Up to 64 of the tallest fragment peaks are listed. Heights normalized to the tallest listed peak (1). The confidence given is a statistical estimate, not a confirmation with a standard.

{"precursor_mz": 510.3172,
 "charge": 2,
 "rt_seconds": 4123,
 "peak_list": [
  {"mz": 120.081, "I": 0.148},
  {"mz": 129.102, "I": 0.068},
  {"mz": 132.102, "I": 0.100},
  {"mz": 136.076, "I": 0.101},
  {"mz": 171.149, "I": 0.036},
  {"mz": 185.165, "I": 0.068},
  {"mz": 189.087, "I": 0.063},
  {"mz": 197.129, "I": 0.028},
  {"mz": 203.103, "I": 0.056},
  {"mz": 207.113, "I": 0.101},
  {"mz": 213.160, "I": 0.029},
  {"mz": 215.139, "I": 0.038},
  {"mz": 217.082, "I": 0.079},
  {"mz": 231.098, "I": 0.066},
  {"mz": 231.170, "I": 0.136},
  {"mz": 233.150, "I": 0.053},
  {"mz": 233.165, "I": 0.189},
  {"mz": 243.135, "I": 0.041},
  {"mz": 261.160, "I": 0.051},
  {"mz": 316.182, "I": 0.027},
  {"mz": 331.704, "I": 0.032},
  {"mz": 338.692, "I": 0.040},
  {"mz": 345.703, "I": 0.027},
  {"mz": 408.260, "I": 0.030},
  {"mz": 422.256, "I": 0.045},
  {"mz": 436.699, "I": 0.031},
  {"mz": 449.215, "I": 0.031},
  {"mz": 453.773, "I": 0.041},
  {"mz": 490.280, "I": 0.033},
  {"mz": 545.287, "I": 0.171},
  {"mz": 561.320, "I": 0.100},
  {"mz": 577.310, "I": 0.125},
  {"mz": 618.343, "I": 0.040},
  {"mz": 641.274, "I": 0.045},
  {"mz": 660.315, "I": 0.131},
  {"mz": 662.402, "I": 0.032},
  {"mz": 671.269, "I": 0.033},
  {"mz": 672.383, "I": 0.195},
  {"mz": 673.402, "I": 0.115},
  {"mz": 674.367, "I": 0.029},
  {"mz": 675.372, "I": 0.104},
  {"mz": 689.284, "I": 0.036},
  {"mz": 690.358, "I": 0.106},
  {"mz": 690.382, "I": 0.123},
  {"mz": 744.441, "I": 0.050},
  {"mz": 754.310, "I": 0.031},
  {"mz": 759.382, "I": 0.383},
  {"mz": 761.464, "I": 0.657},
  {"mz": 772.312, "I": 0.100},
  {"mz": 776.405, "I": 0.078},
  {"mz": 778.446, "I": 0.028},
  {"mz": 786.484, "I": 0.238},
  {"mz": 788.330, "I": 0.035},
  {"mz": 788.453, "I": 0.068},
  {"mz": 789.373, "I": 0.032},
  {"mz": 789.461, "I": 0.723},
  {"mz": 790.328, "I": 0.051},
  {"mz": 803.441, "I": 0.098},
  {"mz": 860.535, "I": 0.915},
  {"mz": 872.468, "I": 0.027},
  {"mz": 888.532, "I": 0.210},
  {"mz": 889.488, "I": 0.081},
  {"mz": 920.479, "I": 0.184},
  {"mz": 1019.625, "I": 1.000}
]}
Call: REYKLVVL (almost certain)
PTMs: none
Molecular formula: C48H82N12O12
Assignments:
132.102 → y1
136.076 → imm. Y
213.160 → y2-H2O
231.170 → y2
345.703 → b5 2+
449.215 → b3
577.310 → b4
672.383 → b5-H2O
761.464 → a6
789.461 → b6
860.535 → a7
888.532 → b7
1019.625 → prec

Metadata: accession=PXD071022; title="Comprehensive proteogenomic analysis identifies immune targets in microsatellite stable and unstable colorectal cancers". The sample was sourced from Homo sapiens. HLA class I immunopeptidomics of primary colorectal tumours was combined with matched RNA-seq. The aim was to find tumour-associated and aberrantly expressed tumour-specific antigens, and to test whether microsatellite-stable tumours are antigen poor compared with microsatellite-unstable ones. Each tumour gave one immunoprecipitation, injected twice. Conditions of this sample: material: primary tumor tissue (large intestine); clinical group: colorectal adenocarcinoma; extract: HLA class I peptides (W6/32 immunoprecipitation). Digestion: none; peptides measured without protease treatment. Acquisition was done on Orbitrap Ascend.